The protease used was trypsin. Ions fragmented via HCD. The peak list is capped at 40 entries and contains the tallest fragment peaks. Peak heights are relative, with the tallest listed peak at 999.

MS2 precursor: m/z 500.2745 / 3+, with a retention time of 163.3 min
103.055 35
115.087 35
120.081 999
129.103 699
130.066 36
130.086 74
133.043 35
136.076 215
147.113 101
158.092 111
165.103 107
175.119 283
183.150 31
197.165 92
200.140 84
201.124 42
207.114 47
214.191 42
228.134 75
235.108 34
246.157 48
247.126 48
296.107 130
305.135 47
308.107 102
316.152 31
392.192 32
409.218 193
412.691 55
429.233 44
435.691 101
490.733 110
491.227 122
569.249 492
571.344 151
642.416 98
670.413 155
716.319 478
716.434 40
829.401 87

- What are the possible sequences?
  KILTDVLFC[Carbamidomethyl]YAR (confidence 99%)

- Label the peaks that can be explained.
  immonium F	120.08
immonium C(cam)	133.04
immonium Y	136.08
y1-NH3	158.09
y1	175.12
internal YA-CO	207.11
a2	214.19
internal YA	235.11
y2	246.16
internal FC[Carbamidomethyl]	308.11
internal TDV	316.15
y3-NH3	392.19
y3	409.22
internal LTDV	429.23
y4	569.25
b5	571.34
a6	642.42
b6	670.41
y5	716.32
y6	829.40

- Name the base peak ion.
  At m/z 120.081 the ion is immonium F, which denotes the immonium ion of phenylalanine.